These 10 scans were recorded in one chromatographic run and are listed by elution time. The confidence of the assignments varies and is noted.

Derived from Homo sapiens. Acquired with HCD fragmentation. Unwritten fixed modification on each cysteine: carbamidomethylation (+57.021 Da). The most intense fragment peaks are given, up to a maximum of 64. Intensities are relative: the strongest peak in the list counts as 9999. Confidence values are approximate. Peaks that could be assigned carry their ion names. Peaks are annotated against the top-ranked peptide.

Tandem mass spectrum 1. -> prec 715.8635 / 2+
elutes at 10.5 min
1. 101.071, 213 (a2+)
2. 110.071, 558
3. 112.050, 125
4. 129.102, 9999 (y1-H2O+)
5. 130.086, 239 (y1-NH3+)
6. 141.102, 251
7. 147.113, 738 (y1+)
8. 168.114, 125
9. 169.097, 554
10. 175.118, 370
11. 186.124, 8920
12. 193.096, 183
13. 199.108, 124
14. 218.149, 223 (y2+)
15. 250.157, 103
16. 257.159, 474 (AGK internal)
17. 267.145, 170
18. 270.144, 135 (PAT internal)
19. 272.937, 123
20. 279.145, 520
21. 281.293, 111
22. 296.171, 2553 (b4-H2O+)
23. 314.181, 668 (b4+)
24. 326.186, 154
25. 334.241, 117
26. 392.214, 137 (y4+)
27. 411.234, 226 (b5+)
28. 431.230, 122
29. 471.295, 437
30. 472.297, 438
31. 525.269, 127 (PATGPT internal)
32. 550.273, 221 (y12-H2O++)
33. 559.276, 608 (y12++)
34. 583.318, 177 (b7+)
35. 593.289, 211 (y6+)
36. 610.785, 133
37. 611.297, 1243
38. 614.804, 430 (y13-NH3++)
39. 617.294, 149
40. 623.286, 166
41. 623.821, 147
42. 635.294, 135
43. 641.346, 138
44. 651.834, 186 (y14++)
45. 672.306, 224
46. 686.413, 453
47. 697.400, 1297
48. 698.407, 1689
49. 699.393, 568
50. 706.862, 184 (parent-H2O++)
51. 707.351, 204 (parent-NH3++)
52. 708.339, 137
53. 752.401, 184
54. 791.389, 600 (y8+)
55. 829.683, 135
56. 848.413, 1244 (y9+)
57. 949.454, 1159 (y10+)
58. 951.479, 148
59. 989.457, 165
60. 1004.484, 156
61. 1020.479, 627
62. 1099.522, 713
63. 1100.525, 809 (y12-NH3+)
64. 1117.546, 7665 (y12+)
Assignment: GAGKPATGPTNSSSAK
Probability: 99%
Alternatives: none

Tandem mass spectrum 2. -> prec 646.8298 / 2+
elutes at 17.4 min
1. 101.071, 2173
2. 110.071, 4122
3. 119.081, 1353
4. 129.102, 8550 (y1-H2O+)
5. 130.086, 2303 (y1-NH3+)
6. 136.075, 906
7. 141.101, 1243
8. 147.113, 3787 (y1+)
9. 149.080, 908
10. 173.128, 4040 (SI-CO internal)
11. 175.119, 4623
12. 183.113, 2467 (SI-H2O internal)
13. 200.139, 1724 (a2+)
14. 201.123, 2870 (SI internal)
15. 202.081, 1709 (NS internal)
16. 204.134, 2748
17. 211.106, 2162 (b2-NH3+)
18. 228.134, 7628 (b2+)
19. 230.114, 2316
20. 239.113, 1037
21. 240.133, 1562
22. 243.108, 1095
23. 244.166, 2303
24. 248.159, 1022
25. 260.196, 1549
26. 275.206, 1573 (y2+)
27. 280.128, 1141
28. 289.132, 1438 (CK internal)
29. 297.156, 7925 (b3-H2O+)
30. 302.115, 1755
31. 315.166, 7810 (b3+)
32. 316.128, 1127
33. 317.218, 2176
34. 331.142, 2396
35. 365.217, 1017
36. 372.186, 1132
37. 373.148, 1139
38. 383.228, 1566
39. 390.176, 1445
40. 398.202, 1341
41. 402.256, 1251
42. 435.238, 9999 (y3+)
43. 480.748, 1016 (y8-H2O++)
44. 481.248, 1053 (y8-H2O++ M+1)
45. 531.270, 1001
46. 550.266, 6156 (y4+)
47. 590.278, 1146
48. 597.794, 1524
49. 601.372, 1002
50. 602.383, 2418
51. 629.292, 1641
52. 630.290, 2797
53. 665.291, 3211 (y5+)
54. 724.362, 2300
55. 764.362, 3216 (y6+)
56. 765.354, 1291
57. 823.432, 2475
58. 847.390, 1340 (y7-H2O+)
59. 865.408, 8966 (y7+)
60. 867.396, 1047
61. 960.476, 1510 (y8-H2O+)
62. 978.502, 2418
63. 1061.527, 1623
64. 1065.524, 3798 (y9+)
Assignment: INSITVDN(deam)CKK
Probability: 99%
Alternatives: none

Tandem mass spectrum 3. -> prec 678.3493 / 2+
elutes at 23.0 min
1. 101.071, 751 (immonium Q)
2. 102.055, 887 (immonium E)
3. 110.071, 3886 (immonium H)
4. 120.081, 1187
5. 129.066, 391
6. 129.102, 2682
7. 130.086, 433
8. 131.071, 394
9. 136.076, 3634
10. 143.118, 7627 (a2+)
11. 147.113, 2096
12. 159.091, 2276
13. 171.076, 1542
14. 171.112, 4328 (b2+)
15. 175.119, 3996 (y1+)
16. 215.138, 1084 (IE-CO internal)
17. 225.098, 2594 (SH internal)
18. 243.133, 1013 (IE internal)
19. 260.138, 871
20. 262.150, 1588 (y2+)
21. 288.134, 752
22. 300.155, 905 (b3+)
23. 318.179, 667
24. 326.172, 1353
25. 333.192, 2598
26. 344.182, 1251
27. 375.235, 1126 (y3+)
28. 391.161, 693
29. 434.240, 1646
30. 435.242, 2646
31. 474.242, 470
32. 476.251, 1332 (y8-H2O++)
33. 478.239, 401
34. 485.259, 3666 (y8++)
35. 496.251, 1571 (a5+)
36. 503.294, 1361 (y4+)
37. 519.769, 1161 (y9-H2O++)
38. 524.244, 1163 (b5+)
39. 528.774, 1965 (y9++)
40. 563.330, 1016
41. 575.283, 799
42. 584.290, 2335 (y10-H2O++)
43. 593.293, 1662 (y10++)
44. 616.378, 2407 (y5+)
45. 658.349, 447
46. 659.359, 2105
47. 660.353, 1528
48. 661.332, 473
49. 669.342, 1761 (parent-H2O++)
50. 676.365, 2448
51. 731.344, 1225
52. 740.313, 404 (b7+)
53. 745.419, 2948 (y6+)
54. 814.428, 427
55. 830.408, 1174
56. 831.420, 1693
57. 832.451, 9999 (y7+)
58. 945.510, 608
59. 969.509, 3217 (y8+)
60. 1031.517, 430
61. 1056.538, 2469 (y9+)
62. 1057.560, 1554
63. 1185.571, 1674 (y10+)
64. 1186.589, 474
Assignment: GIESHSELQISR
Probability: 99%
Alternatives: none

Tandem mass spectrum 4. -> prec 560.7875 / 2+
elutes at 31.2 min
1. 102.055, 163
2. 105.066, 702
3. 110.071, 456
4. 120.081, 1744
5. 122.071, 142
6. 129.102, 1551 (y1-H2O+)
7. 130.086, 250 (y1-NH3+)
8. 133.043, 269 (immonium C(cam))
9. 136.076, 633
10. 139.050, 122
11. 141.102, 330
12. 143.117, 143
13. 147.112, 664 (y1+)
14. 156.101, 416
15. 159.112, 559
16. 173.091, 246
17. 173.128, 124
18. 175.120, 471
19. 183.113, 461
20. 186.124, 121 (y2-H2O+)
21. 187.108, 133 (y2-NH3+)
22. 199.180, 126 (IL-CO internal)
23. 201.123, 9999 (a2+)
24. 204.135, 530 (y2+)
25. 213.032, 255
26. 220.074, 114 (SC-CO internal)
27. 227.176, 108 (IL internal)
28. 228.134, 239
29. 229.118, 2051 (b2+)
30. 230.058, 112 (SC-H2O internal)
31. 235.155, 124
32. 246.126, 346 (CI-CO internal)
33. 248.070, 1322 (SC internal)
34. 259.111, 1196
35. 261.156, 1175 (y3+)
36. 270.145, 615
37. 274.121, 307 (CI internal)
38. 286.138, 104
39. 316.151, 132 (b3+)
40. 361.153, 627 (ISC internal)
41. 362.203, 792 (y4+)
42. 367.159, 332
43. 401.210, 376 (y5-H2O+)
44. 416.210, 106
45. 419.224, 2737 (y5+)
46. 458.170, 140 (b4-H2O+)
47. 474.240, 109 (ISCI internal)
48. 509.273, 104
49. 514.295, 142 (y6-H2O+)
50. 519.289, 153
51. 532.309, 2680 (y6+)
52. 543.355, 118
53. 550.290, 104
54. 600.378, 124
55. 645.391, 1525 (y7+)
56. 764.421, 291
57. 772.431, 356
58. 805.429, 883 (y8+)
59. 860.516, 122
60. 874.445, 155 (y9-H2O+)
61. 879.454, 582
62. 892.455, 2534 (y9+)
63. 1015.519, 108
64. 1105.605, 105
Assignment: DISCILGTGGK
Probability: 99%
Alternatives: none

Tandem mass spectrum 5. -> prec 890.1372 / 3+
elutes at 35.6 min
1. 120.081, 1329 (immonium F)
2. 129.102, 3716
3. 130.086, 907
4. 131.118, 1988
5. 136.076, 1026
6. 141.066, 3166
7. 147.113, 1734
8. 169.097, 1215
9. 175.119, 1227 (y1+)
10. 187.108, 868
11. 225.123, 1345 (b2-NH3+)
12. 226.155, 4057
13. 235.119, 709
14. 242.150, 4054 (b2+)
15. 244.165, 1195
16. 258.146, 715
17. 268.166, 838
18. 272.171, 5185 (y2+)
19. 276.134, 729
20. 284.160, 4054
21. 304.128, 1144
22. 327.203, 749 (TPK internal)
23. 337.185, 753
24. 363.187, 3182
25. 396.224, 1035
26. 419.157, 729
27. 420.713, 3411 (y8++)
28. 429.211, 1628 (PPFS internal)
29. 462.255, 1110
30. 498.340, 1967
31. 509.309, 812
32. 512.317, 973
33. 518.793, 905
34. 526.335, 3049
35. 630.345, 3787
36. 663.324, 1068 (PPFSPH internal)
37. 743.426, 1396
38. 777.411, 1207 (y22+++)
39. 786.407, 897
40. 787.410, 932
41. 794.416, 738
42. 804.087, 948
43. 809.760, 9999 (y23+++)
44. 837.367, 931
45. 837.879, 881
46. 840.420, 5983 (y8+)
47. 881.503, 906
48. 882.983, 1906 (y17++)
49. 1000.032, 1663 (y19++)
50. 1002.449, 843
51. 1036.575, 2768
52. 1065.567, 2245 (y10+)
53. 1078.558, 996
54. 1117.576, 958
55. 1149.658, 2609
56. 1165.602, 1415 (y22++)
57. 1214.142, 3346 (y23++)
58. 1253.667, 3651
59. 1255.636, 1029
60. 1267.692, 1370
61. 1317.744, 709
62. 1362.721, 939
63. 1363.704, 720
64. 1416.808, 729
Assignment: LQPPFSPHPTLLSSTPKPPGTSEPR
Probability: 90%
Alternatives: none

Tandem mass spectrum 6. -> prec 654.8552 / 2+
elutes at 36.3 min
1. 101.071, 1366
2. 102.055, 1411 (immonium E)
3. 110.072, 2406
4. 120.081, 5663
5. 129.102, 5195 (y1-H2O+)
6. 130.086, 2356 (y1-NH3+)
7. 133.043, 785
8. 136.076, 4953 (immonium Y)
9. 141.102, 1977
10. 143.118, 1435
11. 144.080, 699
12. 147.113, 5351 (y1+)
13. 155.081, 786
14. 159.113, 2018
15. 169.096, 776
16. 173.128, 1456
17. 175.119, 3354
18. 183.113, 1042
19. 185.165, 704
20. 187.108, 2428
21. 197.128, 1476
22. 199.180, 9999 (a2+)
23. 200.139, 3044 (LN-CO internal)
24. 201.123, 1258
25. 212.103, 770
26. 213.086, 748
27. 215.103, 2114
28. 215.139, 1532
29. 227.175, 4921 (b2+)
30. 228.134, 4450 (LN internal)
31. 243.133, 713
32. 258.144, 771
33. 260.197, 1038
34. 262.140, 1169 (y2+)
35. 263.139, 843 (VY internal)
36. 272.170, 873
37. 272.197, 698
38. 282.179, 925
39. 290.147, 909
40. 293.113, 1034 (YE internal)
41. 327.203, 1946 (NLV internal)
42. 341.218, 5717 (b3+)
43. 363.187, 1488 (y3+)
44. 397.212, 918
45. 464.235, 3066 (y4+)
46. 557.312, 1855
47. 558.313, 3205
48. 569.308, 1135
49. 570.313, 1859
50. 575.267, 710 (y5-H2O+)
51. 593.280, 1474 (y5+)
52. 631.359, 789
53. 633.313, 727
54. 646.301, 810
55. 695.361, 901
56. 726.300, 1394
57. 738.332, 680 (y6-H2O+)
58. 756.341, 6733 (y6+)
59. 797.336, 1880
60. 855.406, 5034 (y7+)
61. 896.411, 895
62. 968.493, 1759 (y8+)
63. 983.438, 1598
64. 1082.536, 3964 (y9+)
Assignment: LLNLVYETTDK
Probability: 99%
Alternatives: none

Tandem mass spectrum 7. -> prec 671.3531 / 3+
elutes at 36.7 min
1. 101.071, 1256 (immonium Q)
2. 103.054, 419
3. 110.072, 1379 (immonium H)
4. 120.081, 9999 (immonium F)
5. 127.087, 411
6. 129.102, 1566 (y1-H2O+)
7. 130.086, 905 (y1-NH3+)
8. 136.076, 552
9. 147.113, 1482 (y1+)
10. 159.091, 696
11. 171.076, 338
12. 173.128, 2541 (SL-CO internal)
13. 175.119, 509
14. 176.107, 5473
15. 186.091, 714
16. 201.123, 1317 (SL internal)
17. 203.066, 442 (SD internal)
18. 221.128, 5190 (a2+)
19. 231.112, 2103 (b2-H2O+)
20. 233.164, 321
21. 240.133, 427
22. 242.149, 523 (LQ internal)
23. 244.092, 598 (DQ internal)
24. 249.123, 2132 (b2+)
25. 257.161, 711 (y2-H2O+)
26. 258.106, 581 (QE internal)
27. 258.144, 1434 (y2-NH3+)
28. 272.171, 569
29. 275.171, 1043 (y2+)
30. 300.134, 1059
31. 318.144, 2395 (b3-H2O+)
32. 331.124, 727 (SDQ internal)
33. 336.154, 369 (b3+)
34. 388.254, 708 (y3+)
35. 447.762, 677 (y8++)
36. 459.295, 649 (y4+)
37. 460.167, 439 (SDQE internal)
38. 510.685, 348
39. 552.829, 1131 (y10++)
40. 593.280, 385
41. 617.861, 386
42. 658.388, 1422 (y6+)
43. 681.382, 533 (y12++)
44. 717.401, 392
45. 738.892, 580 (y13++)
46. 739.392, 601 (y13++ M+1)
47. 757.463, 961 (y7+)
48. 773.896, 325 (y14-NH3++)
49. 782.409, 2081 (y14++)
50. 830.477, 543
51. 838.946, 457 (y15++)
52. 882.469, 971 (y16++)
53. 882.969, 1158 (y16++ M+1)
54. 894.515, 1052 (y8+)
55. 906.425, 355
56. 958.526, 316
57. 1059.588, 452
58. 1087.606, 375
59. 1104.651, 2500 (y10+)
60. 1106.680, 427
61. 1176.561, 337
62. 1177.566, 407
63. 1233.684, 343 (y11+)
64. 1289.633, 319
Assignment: FTSLSDQEPLHVAQALQK
Probability: 99%
Alternatives: none

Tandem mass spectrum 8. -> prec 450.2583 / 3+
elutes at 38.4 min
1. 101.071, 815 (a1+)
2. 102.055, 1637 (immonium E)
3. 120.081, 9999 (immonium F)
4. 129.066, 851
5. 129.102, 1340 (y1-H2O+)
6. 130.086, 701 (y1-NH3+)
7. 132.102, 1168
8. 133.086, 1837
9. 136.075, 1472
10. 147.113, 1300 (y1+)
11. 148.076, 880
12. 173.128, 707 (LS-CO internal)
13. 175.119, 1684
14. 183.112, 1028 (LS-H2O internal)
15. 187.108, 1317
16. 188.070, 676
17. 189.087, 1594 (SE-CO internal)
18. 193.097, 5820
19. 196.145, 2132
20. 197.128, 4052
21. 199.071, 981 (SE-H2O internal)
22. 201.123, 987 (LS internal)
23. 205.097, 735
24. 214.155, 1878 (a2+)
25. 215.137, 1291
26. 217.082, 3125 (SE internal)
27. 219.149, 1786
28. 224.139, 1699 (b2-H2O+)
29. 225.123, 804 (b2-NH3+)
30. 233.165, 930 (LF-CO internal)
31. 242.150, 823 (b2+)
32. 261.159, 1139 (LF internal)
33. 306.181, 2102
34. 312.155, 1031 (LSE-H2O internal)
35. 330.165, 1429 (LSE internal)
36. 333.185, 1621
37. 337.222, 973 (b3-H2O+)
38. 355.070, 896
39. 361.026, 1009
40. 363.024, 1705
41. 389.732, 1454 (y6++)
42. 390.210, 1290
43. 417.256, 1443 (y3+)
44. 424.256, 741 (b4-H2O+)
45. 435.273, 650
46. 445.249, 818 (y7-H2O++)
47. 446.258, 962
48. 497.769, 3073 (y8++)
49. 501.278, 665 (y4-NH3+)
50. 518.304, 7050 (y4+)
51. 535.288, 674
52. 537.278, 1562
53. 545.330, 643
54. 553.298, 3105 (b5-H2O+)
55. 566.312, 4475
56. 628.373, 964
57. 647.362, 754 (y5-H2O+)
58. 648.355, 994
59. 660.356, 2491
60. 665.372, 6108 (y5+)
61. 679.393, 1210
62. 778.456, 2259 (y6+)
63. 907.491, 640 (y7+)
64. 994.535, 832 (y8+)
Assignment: QLLSELFTNRK
Probability: 70%
Alternatives: QLISELFTNRK [30%]
These differ only by I and L, which have the same mass.

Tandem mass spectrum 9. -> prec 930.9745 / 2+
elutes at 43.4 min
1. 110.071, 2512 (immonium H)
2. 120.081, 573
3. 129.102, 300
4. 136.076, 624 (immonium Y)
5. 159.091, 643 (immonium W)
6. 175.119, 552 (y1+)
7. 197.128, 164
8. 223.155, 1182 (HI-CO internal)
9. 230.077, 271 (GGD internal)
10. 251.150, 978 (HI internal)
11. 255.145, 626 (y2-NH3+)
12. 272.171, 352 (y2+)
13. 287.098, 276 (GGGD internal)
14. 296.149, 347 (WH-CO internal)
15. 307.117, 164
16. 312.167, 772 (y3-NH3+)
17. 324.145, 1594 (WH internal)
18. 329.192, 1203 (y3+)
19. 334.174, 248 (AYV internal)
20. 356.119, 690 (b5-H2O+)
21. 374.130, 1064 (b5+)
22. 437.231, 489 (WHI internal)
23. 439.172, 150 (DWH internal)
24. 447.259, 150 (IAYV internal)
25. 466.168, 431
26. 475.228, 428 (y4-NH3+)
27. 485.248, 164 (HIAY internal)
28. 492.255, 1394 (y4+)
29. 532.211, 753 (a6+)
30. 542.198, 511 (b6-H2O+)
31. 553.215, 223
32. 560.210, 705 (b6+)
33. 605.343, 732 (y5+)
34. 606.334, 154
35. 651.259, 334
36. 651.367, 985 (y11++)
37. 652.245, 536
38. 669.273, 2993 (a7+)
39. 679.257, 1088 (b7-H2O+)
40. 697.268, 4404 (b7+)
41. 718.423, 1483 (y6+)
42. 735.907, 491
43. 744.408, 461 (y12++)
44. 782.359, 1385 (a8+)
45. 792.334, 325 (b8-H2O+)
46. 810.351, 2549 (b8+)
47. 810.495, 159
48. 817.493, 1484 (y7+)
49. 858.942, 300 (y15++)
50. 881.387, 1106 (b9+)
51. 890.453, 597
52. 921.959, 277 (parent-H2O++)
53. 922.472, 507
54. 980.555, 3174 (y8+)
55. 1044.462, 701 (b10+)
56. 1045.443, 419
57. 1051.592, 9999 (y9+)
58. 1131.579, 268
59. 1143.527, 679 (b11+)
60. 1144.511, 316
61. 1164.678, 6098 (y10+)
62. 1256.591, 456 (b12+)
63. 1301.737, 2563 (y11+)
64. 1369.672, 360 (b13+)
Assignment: SGGGDWHIAYVLLYGPR
Probability: 99%
Alternatives: none

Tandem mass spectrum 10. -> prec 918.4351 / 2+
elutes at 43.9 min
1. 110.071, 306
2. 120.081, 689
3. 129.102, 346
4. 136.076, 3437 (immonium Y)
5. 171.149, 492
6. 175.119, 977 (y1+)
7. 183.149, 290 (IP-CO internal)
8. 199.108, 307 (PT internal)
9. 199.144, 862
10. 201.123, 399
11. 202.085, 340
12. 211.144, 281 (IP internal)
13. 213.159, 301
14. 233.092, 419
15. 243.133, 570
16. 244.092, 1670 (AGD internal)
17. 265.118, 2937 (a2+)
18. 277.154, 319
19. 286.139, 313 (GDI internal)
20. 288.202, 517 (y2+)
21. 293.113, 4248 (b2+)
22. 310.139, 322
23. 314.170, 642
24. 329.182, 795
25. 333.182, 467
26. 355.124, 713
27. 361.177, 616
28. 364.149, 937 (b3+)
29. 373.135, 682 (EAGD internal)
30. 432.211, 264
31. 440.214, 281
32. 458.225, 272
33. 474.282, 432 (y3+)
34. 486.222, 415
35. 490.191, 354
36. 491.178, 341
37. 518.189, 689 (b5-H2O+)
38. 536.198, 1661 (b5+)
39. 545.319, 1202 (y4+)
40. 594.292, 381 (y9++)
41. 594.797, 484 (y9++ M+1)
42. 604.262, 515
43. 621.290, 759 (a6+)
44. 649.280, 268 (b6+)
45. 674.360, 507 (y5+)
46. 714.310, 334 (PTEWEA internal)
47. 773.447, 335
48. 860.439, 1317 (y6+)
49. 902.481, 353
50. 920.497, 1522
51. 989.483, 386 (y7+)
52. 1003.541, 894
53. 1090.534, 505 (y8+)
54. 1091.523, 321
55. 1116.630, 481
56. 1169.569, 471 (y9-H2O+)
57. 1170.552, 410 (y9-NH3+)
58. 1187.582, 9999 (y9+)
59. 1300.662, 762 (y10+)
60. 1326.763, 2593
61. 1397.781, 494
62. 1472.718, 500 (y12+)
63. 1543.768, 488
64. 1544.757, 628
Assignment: YEAGDIPTEWEAWIR
Probability: 99%
Alternatives: none